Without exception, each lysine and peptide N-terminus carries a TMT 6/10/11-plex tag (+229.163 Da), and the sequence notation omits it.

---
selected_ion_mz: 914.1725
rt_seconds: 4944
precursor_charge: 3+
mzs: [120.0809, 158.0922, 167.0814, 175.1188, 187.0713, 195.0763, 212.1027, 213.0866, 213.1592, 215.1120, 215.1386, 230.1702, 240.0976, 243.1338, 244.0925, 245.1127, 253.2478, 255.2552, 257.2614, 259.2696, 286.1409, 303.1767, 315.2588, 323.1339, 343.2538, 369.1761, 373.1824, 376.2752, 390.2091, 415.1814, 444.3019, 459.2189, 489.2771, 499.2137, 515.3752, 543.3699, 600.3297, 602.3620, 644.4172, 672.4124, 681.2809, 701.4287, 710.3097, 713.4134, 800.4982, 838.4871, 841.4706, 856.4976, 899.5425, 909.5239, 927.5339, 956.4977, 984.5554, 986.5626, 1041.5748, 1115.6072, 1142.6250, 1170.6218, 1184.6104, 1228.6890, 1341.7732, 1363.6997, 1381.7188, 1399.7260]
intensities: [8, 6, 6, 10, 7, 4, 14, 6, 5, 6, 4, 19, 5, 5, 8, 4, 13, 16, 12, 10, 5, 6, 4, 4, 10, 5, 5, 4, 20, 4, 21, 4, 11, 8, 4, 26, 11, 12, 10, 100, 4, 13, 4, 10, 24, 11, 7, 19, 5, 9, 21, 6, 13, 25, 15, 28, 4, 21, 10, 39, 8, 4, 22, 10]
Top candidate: LTVEPSAGGEQTIIEADVVLVSAGR
Conf.: confident, 99%
Modified residues: only the fixed ones | Error: +3.6 ppm | Intensity explained: 78% | Cleavages seen: 20 of 24 | From protein: Dihydrolipoyl dehydrogenase, mitochondrial (LPD, P31023) | Location: 284-308 | Organism: Pisum sativum
Fragment ions:
  175.1188 y1
  303.1767 y3
  390.2091 y4
  489.2771 y5
  602.3620 y6
  701.4287 y7
  800.4982 y8
  986.5626 y10
  1115.6072 y11
  1228.6890 y12
  1341.7732 y13
  343.2538 b1
  444.3019 b2
  543.3699 b3
  672.4124 b4
  856.4976 b6
  927.5339 b7
  984.5554 b8
  1041.5748 b9
  1170.6218 b10
  1399.7260 b12
  158.0922 y1-NH3
  215.1120 y2-NH3
  373.1824 y4-NH3
  838.4871 b6-H2O
  909.5239 b7-H2O
  1381.7188 b12-H2O
  315.2588 a1
  515.3752 a3
  644.4172 a4
  899.5425 a7
  1142.6250 a10
  187.0713 internal-GE
  213.1592 internal-VL
  215.1386 internal-TI
  243.1338 internal-IE
  244.0925 internal-GGE
  286.1409 internal-ADV
  415.1814 internal-EADV
  499.2137 internal-PSAGGE
  230.1702 intact tag

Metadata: Sample from Lathyrus oleraceus subsp. oleraceus. Sample details: material: seed protein isolate. The digesting enzyme was trypsin. Spectra were acquired on Q Exactive.